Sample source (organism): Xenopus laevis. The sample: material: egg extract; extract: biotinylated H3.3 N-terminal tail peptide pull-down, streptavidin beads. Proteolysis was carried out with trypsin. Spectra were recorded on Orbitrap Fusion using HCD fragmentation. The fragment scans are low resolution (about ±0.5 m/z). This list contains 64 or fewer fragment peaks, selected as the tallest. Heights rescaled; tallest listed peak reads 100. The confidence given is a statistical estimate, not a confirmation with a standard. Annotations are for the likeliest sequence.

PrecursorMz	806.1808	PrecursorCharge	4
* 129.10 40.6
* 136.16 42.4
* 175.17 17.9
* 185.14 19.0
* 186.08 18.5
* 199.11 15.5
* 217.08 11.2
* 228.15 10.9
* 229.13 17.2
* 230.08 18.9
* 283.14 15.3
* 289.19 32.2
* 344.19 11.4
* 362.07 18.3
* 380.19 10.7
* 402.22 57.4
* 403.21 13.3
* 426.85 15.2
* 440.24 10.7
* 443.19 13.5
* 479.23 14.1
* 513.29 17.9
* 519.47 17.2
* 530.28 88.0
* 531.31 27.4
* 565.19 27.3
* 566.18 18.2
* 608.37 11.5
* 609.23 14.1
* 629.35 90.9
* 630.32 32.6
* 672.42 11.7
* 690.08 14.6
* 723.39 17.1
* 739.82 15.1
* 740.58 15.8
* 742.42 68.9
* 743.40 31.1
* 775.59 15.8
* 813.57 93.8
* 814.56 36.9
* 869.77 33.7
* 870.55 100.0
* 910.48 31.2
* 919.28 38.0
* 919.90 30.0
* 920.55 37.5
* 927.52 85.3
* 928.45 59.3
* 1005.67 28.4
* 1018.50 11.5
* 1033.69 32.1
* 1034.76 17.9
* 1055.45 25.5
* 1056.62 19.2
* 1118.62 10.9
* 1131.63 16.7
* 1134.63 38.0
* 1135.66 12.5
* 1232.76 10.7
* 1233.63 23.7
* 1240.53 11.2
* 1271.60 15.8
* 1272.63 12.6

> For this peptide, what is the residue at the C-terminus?
R, that is, arginine.

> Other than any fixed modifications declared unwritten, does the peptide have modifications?
The answer is no.

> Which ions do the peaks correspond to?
[(175.17, "y1"), (289.19, "y2"), (530.28, "y4"), (629.35, "y5"), (742.42, "y6"), (870.55, "y7"), (927.52, "y8"), (1055.45, "y9"), (1271.60, "y11"), (565.19, "b5"), (283.14, "b5^2"), (1018.50, "b9"), (1131.63, "b10"), (1232.76, "b11"), (813.57, "b14^2"), (869.77, "b15^2"), (919.28, "b16^2"), (1033.69, "b18^2"), (1240.53, "b22^2"), (513.29, "y4-NH3"), (402.22, "y3 or b4"), (910.48, "b16-H2O^2 or y8-NH3"), (136.16, "imm. Y"), (531.31, "y4 isotope"), (630.32, "y5 isotope"), (743.40, "y6 isotope"), (928.45, "y8 isotope"), (1056.62, "y9 isotope"), (1272.63, "y11 isotope")]

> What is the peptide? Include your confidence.
SGEKYPKDILTYTELVLDTQGQLVQLNR - near certain, 99%

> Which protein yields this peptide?
acetyl-CoA carboxylase (LOC108715603, A0A1L8HZX3), residues 1702 to 1729.

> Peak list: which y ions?
y1, y2, y4, y5, y6, y7, y8, y9 and y11.

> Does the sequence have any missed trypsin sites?
The count is 2, after K4 and K7.